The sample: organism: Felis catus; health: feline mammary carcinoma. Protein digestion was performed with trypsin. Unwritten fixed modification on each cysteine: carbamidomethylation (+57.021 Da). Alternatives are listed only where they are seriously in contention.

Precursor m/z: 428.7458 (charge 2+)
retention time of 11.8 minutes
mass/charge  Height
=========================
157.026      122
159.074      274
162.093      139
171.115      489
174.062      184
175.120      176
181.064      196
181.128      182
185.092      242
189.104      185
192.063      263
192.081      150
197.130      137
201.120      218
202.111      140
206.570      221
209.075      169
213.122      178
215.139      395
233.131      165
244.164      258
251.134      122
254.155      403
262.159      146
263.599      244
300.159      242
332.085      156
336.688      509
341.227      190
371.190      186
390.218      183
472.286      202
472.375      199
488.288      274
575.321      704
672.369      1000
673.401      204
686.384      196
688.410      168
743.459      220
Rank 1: LGAETLPR, favoured
Observed mass: 855.477 Da
Peak identities: 171.115 b(2), 175.120 y(1), 371.190 b(4), 686.384 y(6)